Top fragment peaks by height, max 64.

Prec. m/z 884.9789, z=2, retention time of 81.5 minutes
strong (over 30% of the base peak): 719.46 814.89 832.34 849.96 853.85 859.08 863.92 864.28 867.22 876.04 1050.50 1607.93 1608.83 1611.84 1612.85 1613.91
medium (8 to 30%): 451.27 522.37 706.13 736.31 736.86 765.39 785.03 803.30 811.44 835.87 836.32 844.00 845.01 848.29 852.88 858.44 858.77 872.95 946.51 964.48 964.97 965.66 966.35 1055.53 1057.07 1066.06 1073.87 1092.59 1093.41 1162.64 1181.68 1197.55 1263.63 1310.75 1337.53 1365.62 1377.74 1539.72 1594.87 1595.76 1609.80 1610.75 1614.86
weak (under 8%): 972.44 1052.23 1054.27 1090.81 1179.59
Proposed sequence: [TMTpro]-SGGTGTLGDFLGGAVR, probability 0.90
Calculated mass: 1767.9440 Da
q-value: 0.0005
Interpreted peaks: 719.46 [y7] | 765.39 [b6] | 876.04 [precursor-H2O++] | 1050.50 [b9] | 1162.64 [y12] | 1179.59 [b10-H2O] | 1197.55 [b10] | 1263.63 [y13] | 1310.75 [b11] | 1377.74 [y15] | 1594.87 [b15] | 1595.76 [b15 M+1]

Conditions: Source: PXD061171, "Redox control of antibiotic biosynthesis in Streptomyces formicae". This one is from Streptomyces formicae. Sample conditions: material: whole-cell biomass; medium: SFM agar; time: 5 days growth. The digest was prepared with trypsin. Fragmentation by CID; spectra measured on Orbitrap Eclipse. MS2 resolution: low (0.5 m/z tolerance).